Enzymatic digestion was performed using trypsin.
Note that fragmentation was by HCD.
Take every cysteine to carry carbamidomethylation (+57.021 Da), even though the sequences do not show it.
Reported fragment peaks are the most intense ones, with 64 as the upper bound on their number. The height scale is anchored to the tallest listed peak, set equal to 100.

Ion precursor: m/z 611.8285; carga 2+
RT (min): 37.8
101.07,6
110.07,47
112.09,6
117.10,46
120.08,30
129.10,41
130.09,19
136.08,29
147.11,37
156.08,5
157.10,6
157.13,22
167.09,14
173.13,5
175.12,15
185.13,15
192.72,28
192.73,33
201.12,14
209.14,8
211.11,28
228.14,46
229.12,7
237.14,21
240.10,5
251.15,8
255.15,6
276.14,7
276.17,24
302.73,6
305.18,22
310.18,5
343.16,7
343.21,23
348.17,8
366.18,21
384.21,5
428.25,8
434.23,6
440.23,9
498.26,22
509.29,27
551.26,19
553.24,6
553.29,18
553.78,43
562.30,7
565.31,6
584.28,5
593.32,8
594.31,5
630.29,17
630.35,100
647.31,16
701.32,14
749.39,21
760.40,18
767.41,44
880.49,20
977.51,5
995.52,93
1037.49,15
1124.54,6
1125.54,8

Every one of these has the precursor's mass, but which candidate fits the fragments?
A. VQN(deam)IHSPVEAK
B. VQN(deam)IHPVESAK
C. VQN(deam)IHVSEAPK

Select B (VQN(deam)IHPVESAK). Ion types: b and y; matched: 10 for A, 12 for B and 10 for C.

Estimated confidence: 0.99
Ions assigned: {"immonium Q": 101.07, "immonium H": 110.07, "y1-H2O": 129.10, "y1-NH3": 130.09, "y1": 147.11, "y2-NH3": 201.12, "b2-NH3": 211.11, "b2": 228.14, "N(deam)I internal": 229.12, "IH internal": 251.15, "y3": 305.18, "b3": 343.16, "N(deam)IH internal": 366.18, "y7²⁺": 384.21, "y4": 434.23, "y9²⁺": 498.26, "y10-H2O²⁺": 553.29, "y10-NH3²⁺": 553.78, "y10²⁺": 562.30, "y6": 630.35, "y7-H2O": 749.39, "y7": 767.41, "y8": 880.49, "y9-H2O": 977.51, "y9": 995.52}